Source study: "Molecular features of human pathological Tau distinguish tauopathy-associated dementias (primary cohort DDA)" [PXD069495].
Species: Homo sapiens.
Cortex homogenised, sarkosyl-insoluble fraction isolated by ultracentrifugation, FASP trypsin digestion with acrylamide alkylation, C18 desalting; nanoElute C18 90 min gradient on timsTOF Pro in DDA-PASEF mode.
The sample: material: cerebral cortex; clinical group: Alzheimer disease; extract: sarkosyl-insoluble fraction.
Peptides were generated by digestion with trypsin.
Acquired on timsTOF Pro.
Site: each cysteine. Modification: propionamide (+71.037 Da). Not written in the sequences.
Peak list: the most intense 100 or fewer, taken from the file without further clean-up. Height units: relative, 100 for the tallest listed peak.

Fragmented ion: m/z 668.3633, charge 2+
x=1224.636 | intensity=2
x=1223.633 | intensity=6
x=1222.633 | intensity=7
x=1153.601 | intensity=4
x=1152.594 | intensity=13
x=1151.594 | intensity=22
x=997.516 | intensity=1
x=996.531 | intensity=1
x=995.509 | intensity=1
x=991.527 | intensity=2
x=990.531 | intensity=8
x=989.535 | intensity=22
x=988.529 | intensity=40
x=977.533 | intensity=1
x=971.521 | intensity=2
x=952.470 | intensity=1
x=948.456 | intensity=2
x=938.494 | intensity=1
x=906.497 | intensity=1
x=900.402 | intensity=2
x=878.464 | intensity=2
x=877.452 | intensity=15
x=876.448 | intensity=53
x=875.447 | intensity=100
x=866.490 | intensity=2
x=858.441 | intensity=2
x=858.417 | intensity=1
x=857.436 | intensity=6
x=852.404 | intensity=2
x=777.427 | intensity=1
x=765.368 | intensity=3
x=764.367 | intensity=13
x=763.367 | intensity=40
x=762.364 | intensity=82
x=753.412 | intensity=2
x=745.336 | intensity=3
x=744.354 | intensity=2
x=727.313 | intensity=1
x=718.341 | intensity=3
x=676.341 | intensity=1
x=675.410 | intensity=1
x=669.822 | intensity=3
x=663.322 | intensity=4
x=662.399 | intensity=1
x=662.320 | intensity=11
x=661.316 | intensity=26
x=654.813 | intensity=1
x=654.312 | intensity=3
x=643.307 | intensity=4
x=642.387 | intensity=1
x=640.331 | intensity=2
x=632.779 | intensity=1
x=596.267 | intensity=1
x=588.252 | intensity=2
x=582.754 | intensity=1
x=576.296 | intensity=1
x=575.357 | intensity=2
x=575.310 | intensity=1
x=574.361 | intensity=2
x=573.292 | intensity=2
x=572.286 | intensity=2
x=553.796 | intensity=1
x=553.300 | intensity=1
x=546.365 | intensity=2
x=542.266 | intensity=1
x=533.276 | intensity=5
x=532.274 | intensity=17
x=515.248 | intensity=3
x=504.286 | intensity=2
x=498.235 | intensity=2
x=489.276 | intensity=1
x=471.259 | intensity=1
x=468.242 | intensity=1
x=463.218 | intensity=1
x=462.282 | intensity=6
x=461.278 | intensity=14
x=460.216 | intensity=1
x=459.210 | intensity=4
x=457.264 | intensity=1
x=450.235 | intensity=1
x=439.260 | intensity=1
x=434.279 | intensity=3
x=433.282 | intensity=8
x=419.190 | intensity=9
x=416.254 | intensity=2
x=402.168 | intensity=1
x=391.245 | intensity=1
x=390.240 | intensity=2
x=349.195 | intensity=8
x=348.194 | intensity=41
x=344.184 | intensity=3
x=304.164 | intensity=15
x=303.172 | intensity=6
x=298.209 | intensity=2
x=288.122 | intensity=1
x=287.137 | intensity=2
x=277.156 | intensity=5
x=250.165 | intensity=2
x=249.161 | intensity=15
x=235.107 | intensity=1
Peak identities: 235.11 (AY internal); 249.16 (YI-CO internal); 250.17 (YI-CO internal 13C); 277.16 (YI internal); 287.14 (y2-NH3); 304.16 (y2); 344.18 (ITE internal); 348.19 (b3); 349.20 (b3 13C); 390.24 (YII internal); 402.17 (y3-NH3); 419.19 (y3); 433.28 (a4); 457.26 (IITE internal); 459.21 (TELD internal); 460.22 (TELD internal 13C); 461.28 (b4); 462.28 (b4 13C); 515.25 (y4-NH3); 532.27 (y4); 533.28 (y4 13C); 546.37 (a5); 574.36 (b5); 576.30 (y9^2); 643.31 (y5-H2O); 661.32 (y5); 662.32 (y5 13C); 663.32 (y5 13C2); 675.41 (b6); 744.35 (y6-H2O); 745.34 (y6-NH3); 762.36 (y6); 763.37 (y6 13C); 764.37 (y6 13C2); 765.37 (y6 13C3); 857.44 (y7-H2O); 858.42 (y7-NH3); 858.44 (y7-H2O 13C); 875.45 (y7); 876.45 (y7 13C); 877.45 (y7 13C2); 988.53 (y8); 989.54 (y8 13C); 990.53 (y8 13C2); 991.53 (y8 13C3); 1151.59 (y9); 1152.59 (y9 13C); 1153.60 (y9 13C2); 1222.63 (y10); 1223.63 (y10 13C); 1224.64 (y10 13C2)
Putative peptide: LAYIITELDER
Probability correct: 0.99
PTMs: none
Formula: C60H98N14O20
Calculated monoisotopic mass: 1334.7082 Da
Error: +2.9 ppm
Intensity explained: 89%
Cleavages seen: 9 of 10
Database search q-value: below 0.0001
Source protein: V-type proton ATPase subunit D (ATP6V1D, Q9Y5K8)
Precursor neutral mass: 1334.712 Da
Termini: one end was not made by the enzyme
Order not fixed by the main ion series: E10-R11